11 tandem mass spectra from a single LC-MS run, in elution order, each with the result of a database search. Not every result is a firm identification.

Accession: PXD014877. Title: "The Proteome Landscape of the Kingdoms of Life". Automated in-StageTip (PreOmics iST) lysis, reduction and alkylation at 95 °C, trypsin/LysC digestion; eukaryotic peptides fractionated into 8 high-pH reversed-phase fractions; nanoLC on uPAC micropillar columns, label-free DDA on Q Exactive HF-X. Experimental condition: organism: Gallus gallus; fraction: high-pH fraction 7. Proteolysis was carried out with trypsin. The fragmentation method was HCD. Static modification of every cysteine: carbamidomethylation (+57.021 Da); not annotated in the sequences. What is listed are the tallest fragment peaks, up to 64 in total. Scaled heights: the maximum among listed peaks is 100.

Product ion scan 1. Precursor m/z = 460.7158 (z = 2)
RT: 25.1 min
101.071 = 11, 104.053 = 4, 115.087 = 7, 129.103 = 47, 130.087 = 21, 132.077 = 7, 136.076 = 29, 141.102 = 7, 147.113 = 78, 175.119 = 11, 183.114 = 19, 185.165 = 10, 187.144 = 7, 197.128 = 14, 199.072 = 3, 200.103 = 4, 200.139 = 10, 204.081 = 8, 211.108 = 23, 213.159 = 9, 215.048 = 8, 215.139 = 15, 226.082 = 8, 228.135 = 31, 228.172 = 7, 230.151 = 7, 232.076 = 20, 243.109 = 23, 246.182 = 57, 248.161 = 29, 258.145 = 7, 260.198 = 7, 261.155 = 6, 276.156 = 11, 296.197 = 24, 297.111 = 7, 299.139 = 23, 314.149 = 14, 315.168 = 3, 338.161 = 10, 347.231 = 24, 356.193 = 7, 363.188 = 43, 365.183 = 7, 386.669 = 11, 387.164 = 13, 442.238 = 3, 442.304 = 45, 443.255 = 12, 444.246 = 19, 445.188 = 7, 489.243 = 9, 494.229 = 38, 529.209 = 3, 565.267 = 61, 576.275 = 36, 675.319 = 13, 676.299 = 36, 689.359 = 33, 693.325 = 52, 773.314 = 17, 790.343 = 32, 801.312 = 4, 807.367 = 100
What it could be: no confident match

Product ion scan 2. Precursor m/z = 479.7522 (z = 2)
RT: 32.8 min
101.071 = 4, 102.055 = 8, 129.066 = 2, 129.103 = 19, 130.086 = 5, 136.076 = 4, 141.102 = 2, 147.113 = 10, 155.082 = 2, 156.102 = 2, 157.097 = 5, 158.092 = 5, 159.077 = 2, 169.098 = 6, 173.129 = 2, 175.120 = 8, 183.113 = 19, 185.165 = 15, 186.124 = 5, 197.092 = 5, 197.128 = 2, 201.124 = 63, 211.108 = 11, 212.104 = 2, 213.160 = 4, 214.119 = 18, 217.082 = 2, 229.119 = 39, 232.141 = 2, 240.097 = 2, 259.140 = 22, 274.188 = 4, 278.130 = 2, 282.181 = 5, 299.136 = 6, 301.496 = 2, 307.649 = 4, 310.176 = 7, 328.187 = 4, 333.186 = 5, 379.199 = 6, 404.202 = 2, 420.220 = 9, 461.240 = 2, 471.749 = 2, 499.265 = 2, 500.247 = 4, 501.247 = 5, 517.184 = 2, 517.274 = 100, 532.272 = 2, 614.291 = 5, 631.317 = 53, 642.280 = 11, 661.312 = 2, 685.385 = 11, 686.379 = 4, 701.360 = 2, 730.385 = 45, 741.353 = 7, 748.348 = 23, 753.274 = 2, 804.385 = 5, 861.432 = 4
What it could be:
1) EVVNPSTGR 99%
Cleavages seen: 7 of 8 | From protein: WASH complex subunit 1 (WASHC1, Q5ZKA6) | Position in protein: 359-367
Fragment ions: y1 (175.12), y2 (232.14), y3 (333.19), y4 (420.22), y5 (517.27), y5(2+) (259.14), y6 (631.32), y7 (730.39), b2 (229.12), b3 (328.19), y1-NH3 (158.09), y5-H2O (499.27), y5-NH3 (500.25), y6-NH3 (614.29), y6-NH3(2+) (307.65), b2-H2O (211.11), b3-H2O (310.18), a1 (102.06), a2 (201.12), int. TG (159.08), int. VN-CO (186.12), int. NP (212.10), int. VN (214.12), int. NPS (299.14)

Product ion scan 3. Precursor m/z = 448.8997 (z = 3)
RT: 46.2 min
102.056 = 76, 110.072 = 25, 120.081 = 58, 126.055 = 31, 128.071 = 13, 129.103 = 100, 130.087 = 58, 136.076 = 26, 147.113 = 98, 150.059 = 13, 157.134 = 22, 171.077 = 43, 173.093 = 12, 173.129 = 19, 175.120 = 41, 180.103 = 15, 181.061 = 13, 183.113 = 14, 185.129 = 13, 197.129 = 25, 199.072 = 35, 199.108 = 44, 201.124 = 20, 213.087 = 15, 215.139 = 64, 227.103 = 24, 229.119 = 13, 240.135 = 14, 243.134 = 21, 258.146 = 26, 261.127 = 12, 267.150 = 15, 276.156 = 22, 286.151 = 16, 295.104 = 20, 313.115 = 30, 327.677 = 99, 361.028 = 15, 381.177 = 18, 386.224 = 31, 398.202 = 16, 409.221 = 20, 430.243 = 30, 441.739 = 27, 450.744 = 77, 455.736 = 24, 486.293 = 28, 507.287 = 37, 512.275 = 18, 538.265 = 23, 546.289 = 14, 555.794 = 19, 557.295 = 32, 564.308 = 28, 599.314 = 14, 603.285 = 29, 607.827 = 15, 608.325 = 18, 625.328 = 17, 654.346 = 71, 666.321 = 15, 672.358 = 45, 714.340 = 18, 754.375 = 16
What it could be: unidentified

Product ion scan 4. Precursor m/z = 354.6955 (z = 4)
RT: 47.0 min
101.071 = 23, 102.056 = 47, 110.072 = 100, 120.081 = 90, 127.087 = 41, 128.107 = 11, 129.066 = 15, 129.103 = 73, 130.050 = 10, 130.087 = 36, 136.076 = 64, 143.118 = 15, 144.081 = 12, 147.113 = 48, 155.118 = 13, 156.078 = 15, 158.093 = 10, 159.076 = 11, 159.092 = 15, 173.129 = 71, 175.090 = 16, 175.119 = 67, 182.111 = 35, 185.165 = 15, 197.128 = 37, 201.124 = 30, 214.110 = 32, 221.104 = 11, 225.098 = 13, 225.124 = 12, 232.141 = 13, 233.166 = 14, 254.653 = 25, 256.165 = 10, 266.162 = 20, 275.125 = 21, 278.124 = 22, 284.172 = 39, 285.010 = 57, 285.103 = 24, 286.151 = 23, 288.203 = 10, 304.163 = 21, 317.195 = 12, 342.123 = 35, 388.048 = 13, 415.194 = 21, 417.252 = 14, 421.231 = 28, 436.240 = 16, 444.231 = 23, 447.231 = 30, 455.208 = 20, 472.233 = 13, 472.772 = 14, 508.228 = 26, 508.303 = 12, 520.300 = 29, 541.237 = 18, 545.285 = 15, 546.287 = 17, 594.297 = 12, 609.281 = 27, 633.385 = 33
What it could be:
1) M(ox)HGLQTVLVHHK 99%
Cleavages seen: 9 of 11 | From protein: Nucleoporin 210 (NUP210, A0A8V1A6M1) | Position in protein: 835-846
Fragment ions: y1 (147.11), y2 (284.17), y3 (421.23), y4 (520.30), y5 (633.39), y5(2+) (317.20), y7(2+) (417.25), b2 (285.10), b3 (342.12), b4 (455.21), y1-H2O (129.10), y1-NH3 (130.09), y2-H2O (266.16), y8-NH3(2+) (472.77), b2-CH4SO (221.10), b3-CH4SO (278.12), immonium Q (101.07), immonium H (110.07)

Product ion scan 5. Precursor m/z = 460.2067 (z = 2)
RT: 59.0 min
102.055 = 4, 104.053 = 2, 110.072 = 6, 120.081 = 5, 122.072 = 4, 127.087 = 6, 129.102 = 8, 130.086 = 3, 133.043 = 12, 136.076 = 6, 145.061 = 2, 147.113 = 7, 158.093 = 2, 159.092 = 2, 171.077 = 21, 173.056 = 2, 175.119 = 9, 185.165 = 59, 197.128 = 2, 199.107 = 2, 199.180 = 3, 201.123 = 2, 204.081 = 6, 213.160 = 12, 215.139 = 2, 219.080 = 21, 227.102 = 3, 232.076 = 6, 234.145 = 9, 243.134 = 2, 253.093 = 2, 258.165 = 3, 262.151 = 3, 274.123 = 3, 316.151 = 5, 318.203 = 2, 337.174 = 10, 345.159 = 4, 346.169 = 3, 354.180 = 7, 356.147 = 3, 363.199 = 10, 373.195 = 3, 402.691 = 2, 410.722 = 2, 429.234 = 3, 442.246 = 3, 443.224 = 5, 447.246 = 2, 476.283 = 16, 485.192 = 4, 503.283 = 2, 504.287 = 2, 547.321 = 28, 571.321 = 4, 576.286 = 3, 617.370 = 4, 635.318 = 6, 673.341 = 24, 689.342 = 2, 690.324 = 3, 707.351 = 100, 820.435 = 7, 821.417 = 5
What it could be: unassigned
A peptide near this m/z would explain some peaks: VICALTSR, 2+, precursor 460.26. Ions: y1 (175.12), b2 (213.16), y2 (262.15), y3 (363.20), y4 (476.28), y5 (547.32), y6 (707.35), y7 (820.44)

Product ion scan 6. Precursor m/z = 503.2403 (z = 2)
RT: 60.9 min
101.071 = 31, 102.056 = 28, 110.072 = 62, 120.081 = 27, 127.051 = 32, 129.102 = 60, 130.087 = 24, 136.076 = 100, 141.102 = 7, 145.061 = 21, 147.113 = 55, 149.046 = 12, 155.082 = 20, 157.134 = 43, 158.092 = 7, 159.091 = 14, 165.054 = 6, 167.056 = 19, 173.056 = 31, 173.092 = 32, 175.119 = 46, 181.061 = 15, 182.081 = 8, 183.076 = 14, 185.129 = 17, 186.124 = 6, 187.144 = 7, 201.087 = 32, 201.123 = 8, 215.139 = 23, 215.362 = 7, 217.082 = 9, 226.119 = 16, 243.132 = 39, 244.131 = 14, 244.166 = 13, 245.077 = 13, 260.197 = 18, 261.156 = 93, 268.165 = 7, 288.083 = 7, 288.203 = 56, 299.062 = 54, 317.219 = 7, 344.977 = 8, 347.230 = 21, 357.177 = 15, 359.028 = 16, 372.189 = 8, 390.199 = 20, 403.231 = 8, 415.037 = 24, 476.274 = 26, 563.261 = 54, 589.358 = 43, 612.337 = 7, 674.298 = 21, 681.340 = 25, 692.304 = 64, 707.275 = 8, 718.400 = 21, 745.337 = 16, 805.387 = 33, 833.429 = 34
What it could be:
1) EALECDLR 90%
Cleavages seen: 6 of 7 | From protein: Endoplasmic reticulum transmembrane helix translocase (ATP13A1, A0A8V0XGA8) | Position in protein: 750-757
Fragment ions: y1 (175.12), y2 (288.20), y3 (403.23), y4 (563.26), y5 (692.30), y6 (805.39), b2 (201.09), y1-NH3 (158.09), y5-H2O (674.30), b2-H2O (183.08), a1 (102.06), a2 (173.09)

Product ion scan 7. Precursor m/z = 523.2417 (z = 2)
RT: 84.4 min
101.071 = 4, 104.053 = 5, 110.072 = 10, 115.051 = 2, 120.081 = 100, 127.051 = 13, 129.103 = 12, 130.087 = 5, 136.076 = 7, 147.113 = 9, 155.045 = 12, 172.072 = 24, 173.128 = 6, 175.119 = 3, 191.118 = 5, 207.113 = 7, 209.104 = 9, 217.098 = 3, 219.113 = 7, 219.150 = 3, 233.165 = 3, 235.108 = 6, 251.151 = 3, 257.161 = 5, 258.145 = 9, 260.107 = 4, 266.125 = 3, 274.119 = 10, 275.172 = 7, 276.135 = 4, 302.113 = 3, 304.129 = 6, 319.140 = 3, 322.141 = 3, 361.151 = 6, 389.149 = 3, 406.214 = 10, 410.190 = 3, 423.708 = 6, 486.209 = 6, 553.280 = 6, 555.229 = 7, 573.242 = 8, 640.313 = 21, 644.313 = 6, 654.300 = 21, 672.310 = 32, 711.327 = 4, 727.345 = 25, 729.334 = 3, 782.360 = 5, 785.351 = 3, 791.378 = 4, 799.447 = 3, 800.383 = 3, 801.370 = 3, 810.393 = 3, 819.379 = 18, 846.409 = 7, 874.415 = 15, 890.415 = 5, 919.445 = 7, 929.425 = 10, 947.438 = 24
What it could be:
1) GNFSSFMQK 99%
Cleavages seen: 7 of 8
Fragment ions: y1 (147.11), y2 (275.17), y3 (406.21), y4 (553.28), y5 (640.31), y6 (727.35), y7 (874.42), b2 (172.07), b3 (319.14), y1-H2O (129.10), y1-NH3 (130.09), y2-H2O (257.16), y2-NH3 (258.15), b2-NH3 (155.05), b3-NH3 (302.11), b4-NH3 (389.15), int. FS-CO (207.11), int. FS-H2O (217.10), int. FS (235.11), int. MQ (260.11), int. FSS-H2O (304.13), int. FSS (322.14), immonium Q (101.07), immonium M (104.05), immonium F (120.08)

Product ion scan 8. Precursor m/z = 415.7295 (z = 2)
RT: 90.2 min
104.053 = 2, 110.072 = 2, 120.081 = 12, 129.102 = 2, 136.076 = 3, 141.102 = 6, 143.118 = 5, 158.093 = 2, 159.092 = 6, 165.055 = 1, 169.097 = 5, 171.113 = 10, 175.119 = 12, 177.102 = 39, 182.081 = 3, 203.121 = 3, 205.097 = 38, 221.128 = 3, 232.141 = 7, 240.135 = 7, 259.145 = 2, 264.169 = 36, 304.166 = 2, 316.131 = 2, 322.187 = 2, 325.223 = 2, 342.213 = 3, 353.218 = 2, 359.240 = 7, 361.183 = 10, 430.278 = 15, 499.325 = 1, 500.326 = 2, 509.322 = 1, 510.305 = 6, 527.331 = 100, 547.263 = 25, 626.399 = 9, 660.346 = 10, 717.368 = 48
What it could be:
1) LGLWGER 95%
Cleavages seen: 6 of 6 | From protein: Protein strawberry notch homolog (let-765, O01737) | Position in protein: 867-873
Fragment ions: y1 (175.12), y2 (304.17), y3 (361.18), y4 (547.26), y5 (660.35), y6 (717.37), b2 (171.11), y1-NH3 (158.09), a2 (143.12), immonium W (159.09)

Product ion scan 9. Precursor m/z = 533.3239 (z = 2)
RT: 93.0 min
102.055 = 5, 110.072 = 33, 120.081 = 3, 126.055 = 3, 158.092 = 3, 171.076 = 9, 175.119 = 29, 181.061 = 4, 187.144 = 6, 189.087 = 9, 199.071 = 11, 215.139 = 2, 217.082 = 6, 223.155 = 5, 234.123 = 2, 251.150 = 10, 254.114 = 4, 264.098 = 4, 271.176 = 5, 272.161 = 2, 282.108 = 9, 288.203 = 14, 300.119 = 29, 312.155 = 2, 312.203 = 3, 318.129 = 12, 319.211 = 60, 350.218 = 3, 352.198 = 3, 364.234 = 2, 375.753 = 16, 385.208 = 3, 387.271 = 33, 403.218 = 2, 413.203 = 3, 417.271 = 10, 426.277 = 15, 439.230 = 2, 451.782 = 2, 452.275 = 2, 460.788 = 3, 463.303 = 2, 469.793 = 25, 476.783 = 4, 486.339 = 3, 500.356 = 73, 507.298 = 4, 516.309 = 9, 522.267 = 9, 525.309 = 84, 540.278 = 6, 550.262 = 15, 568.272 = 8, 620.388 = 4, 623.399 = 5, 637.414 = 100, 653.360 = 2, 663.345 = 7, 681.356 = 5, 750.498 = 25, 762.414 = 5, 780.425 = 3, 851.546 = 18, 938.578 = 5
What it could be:
1) SDILHVILR 80%
Fragment ions: y1 (175.12), y2 (288.20), y4 (500.36), y5 (637.41), y5(2+) (319.21), y6 (750.50), y6(2+) (375.75), y1-NH3 (158.09), y2-NH3 (271.18), y5-NH3 (620.39), int. LH-CO (223.16), int. LH (251.15), int. LHV (350.22), int. ILH (364.23), int. ILHV (463.30), immonium H (110.07)

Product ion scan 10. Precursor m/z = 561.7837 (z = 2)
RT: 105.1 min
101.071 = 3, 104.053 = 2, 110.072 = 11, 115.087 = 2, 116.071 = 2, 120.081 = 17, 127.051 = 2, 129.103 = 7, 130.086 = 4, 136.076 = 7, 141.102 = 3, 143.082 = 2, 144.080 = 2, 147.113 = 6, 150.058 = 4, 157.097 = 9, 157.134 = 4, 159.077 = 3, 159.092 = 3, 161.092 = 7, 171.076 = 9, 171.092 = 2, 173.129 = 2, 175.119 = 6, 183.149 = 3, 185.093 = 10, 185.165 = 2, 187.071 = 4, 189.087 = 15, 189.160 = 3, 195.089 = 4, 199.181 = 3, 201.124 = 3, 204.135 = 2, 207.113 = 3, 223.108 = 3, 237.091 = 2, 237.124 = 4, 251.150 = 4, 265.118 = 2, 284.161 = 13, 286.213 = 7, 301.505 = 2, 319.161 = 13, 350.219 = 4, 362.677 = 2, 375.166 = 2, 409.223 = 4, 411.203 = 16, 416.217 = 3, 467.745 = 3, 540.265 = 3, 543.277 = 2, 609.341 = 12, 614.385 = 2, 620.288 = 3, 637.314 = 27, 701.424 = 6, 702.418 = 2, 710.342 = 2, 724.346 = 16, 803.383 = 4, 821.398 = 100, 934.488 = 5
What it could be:
1) TSLPSPMFSR 98%
Cleavages seen: 7 of 9
Fragment ions: y1 (175.12), y3 (409.22), y4 (540.27), y5 (637.31), y5(2+) (319.16), y6 (724.35), y6(2+) (362.68), y7 (821.40), y7(2+) (411.20), y8 (934.49), y8(2+) (467.75), b2 (189.09), y5-NH3 (620.29), y7-H2O (803.38), b2-H2O (171.08), b3-H2O (284.16), a2 (161.09), int. PS-CO (157.10), int. SL-CO (173.13), int. PS (185.09), int. SL (201.12), immonium M (104.05), immonium F (120.08)

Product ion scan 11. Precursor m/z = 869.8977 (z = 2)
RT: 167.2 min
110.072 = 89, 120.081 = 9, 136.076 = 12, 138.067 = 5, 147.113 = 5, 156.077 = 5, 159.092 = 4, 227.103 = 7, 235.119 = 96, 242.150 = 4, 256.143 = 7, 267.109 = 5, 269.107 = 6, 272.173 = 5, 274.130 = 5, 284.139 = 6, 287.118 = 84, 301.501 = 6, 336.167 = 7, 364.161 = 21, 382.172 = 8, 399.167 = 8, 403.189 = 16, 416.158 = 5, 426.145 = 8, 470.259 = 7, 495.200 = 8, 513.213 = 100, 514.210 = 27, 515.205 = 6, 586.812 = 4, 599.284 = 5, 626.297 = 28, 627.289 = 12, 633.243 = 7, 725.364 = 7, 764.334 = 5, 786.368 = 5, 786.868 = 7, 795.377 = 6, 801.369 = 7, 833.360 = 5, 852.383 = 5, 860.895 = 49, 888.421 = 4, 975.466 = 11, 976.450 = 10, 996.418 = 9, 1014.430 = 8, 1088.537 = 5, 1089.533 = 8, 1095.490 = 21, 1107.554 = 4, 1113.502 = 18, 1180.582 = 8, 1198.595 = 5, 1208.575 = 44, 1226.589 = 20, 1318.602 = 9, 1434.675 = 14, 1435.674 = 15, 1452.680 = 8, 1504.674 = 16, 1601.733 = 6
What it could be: none found